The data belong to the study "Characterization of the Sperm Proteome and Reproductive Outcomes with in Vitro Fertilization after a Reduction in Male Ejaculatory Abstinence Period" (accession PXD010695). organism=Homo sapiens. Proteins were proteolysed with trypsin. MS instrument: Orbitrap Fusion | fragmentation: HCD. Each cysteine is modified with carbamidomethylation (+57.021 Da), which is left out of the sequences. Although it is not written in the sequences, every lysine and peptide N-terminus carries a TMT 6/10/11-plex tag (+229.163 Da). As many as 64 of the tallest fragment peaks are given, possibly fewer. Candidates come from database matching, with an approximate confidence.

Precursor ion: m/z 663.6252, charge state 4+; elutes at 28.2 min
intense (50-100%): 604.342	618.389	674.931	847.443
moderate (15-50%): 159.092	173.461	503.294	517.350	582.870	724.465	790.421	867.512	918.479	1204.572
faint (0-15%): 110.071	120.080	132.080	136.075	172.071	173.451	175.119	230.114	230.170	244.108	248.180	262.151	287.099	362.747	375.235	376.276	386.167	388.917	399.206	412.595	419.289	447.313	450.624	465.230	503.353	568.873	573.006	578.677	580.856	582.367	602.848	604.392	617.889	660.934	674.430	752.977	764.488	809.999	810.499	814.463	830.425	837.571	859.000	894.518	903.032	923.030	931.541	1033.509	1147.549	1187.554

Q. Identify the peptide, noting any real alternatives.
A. HKIPVMALVGNDAGWTQISR (99%)

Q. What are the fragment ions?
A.
m/z 618.389: b7 2+
m/z 674.931: b8 2+
m/z 847.443: y7
m/z 604.342: y5
m/z 582.870: b6 2+
m/z 724.465: b9 2+
m/z 159.092: Imm-W
m/z 918.479: y8
m/z 517.350: b5 2+
m/z 867.512: b12 2+
m/z 790.421: y6
m/z 503.294: y4
m/z 1204.572: y11
m/z 419.289: b3 2+
m/z 752.977: b10 2+
m/z 412.595: b7 3+
m/z 262.151: y2
m/z 931.541: b14 2+
m/z 230.170: tag ion
m/z 375.235: y3
m/z 1033.509: y9
m/z 175.119: y1
m/z 578.677: b12 3+
m/z 837.571: b3
m/z 923.030: b14-NH3 2+
m/z 1187.554: y11-NH3
m/z 1147.549: y10
m/z 287.099: int(GND)
m/z 859.000: b12-NH3 2+
m/z 903.032: b13 2+
m/z 230.114: int(TQ)
m/z 388.917: b6 3+
m/z 244.108: int(GW)
m/z 386.167: int(VGND)
m/z 810.499: b11 2+ M+1
m/z 809.999: b11 2+
m/z 362.747: b2 2+
m/z 172.071: int(GN)
m/z 110.071: Imm-H
m/z 399.206: int(PVMA)
m/z 894.518: b13-NH3 2+